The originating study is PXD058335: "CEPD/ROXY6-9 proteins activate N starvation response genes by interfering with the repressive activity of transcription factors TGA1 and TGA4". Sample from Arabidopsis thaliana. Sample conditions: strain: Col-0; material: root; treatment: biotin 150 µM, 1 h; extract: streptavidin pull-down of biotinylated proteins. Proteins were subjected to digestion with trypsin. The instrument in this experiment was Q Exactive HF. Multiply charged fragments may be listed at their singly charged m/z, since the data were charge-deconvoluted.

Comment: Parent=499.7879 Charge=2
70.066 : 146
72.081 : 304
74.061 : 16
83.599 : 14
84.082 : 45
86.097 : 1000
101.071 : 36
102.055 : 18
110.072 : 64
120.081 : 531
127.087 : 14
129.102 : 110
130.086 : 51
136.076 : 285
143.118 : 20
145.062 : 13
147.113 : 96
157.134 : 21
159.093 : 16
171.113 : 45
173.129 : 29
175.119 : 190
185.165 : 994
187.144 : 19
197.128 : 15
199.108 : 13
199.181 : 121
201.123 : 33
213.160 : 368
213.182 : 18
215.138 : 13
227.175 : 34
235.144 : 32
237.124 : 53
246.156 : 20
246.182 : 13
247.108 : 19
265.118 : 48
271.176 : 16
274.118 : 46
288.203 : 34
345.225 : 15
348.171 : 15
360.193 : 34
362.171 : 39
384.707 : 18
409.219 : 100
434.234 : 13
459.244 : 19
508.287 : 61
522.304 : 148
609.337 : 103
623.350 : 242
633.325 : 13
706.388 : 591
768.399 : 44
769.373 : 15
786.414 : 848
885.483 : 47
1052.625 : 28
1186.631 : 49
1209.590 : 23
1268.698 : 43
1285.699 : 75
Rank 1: LVYTIYAR
P(correct): 99%
Theoretical neutral mass: 997.5597 Da
Precursor mass error: +1.6 ppm
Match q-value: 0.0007
Precursor neutral mass: 997.561 Da
Order taken from the database: none
Annotated peaks: 72.081 is immonium V, 74.061 is immonium T, 86.097 is immonium L/I, 136.076 is immonium Y, 175.119 is y1, 185.165 is a2, 187.144 is internal TI-CO, 197.128 is internal TI-H2O, 213.160 is b2, 215.138 is internal TI, 237.124 is internal YT-CO, 246.156 is y2, 247.108 is internal YT-H2O, 265.118 is internal YT, 384.707 is y6-H2O^2+, 409.219 is y3, 522.304 is y4, 623.350 is y5, 768.399 is y6-H2O, 786.414 is y6, 885.483 is y7